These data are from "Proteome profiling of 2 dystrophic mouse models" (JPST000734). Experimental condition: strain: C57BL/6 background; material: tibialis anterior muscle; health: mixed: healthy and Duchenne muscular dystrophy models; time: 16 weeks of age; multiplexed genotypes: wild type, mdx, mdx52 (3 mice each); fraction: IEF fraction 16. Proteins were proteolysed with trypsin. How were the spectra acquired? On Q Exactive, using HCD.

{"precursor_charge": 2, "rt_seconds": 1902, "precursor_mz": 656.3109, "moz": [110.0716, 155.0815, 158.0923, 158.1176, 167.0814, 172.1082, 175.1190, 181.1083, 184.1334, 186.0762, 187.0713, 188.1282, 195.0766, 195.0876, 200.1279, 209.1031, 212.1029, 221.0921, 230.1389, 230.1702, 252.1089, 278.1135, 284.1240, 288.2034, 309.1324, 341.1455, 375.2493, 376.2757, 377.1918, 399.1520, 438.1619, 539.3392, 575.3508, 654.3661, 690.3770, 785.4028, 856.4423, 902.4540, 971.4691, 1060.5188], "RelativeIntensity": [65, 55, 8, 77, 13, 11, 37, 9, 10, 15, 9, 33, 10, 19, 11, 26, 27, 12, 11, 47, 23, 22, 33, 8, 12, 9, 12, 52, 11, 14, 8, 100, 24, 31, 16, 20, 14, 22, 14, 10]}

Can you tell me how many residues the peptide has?
Length: 10 residues.

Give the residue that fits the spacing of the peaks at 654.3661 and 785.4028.
A difference of 131.0367 is observed; it matches methionine (M), residue mass 131.0405.

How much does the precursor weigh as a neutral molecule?
The neutral mass is 1310.607 Da, from (m/z − 1.00728) × 2.

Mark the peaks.
y(1) (376.2757), y(2) (539.3392), y(3) (654.3661), y(4) (785.4028), y(5) (856.4423), y(6) (971.4691), b(2) (155.0815), b(3) (212.1029), b(4) (341.1455), b(5)-H2O (438.1619), int. PGE (284.1240), int. PGED (399.1520), tag ion (230.1702)

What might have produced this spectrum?
GPGEDAMDYK[TMT6plex]
Conf.: 99%

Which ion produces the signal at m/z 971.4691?
The ion y(6) gives the peak at m/z 971.4691; it corresponds to the last 6 residues (DAMDYK), charge 1+.

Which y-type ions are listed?
y1, y2, y3, y4, y5 and y6.

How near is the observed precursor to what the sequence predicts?
Theoretical m/z 656.3081; mass error +4.3 ppm.

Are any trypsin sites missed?
Missed cleavages: none.